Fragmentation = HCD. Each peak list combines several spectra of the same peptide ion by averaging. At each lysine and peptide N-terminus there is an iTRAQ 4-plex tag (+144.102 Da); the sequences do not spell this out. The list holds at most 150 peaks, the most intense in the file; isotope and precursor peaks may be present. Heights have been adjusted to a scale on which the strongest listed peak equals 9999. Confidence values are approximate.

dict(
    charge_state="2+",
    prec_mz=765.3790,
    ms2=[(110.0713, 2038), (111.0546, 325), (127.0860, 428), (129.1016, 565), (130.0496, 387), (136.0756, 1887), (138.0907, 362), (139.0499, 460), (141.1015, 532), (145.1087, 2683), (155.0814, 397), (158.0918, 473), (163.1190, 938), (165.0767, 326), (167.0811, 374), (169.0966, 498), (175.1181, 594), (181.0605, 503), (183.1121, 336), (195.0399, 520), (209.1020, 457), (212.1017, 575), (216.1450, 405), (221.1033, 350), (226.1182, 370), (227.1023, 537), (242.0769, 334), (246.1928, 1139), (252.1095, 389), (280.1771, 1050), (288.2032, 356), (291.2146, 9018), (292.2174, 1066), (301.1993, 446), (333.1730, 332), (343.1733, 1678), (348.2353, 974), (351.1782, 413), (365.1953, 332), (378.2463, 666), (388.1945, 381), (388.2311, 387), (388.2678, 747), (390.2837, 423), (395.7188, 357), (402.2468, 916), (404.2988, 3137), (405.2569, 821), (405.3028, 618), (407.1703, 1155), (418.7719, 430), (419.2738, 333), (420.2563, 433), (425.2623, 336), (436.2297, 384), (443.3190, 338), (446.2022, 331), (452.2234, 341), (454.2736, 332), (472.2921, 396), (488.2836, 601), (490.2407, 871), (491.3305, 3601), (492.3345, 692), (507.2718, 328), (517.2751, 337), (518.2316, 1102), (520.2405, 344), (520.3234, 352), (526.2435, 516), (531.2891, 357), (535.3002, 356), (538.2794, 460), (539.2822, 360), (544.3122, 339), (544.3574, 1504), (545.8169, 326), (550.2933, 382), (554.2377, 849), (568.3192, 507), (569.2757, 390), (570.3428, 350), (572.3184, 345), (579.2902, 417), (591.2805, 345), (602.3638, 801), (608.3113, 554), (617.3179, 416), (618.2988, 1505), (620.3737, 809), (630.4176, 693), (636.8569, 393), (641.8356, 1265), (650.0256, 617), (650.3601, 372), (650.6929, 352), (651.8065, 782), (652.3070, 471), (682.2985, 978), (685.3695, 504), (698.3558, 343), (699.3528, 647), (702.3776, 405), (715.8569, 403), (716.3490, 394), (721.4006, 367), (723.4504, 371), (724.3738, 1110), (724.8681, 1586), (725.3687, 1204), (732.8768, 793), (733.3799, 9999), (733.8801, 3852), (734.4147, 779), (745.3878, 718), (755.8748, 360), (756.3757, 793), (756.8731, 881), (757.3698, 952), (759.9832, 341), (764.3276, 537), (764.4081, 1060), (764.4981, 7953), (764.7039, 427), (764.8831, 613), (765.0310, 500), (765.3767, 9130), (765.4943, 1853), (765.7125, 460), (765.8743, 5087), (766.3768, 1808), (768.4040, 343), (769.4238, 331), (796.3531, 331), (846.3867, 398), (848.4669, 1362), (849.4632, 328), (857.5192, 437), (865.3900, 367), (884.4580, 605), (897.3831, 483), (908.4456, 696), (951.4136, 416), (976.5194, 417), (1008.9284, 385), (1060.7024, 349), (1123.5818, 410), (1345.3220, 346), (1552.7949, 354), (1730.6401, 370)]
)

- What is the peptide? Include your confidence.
  #1 M[Oxidation]DFQNNESLK - 99%

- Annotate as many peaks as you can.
  145.1087 tag ion | 291.2146 y_1 | 292.2174 y_1 M+1 | 343.1733 b_2-CH4SO | 404.2988 y_2 | 405.3028 y_2 M+1 | 407.1703 b_2 | 490.2407 b_3-CH4SO | 491.3305 y_3 | 492.3345 y_3 M+1 | 526.2435 a_3 | 554.2377 b_3 | 602.3638 y_4-H2O | 618.2988 b_4-CH4SO | 620.3737 y_4 | 682.2985 b_4 | 733.3799 parent-CH4SO++ | 733.8801 parent-CH4SO++ M+1 | 734.4147 y_5 | 756.3757 parent-H2O++ | 756.8731 parent-NH3++ | 757.3698 parent-NH3++ M+1 | 765.3767 parent++ | 765.8743 parent++ M+1 | 766.3768 parent++ M+2 | 846.3867 b_6-CH4SO | 848.4669 y_6 | 849.4632 y_6 M+1 | 976.5194 y_7 | 1123.5818 y_8

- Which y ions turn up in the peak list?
  y1, y2, y3, y4, y5, y6, y7 and y8.

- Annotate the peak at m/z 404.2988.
  The peak at m/z 404.2988 is the ion y_2, which here means the last 2 residues (LK), charge 1+.

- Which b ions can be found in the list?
  b2, b3 and b4.